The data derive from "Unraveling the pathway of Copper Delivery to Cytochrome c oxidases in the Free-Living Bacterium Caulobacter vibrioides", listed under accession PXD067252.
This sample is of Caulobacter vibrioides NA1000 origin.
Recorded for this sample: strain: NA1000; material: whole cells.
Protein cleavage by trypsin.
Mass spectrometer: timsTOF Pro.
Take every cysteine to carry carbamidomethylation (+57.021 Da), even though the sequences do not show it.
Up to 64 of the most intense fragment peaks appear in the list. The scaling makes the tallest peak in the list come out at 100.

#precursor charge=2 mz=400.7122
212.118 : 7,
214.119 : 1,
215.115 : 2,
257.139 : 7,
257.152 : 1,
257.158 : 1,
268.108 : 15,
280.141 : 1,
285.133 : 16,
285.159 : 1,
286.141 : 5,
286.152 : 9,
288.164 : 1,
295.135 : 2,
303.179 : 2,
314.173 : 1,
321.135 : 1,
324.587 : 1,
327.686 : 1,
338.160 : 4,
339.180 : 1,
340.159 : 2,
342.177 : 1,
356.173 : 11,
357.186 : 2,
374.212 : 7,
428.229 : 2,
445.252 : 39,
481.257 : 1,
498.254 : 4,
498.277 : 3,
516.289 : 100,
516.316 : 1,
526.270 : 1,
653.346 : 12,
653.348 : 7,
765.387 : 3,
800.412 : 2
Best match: FHAAAAGR, 0.99
Mods: none; Formula: C35H53N13O9; Mass error: +1.2 ppm; Intensity explained: 78%; Backbone bonds with an ion: 5 of 7; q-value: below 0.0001; Protein match: Dihydroorotate dehydrogenase (quinone) (CCNA_00562, A0A0H3C744); Position in protein: 279-286; Precursor neutral mass: 799.410 Da; Order not fixed by the main ion series: A6-R8
Peak identities: 516.289 -> y6, 445.252 -> y5, 285.133 -> b2, 356.173 -> b3, 286.152 -> y3-NH3, 257.139 -> a2, 653.348 -> y7, 374.212 -> y4, 498.254 -> b5, 338.160 -> b3-H2O, 215.115 -> y2-NH3, 357.186 -> y4-NH3, 428.229 -> y5-NH3, 800.412 -> precursor, 303.179 -> y3, 214.119 -> internal AAA, 285.159 -> internal AAAA, 280.141 -> internal HAA